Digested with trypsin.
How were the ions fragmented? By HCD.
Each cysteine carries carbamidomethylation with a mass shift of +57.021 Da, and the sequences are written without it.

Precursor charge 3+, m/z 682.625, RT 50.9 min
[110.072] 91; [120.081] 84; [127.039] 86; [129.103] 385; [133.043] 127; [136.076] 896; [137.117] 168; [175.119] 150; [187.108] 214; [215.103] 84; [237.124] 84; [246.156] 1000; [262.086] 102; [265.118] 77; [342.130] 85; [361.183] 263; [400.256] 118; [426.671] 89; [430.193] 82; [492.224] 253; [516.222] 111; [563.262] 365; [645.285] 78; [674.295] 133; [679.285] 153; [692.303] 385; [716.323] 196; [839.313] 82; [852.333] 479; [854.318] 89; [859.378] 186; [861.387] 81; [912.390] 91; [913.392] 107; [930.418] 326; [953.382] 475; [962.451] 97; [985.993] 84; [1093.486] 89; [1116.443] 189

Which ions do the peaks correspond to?
immonium C(cam) at 133.04, immonium Y at 136.08, y1 at 175.12, a2 at 187.11, b2 at 215.10, int. YT-CO at 237.12, y2 at 246.16, int. TC at 262.09, int. YT at 265.12, y3 at 361.18, y7++ at 426.67, b8++ at 430.19, y4 at 492.22, y5 at 563.26, b6 at 674.30, y6 at 692.30, y7 at 852.33, b8 at 859.38, b9-NH3 at 913.39, b9 at 930.42, y8 at 953.38, b10 at 1093.49, y9 at 1116.44

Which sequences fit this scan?
- DVKESDQGAYTCEAMN(deam)AR (prob. 0.99)

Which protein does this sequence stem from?
Basement membrane-specific heparan sulfate proteoglycan core protein (HSPG2, P98160), residues 468 to 485.

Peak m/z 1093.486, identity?
You are looking at b10 at m/z 1093.486, which corresponds to the first 10 residues (DVKESDQGAY), charge 1+.

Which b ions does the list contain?
b2, b6, b8, b9 and b10.

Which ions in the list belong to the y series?
y1, y2, y3, y4, y5, y6, y7, y8 and y9.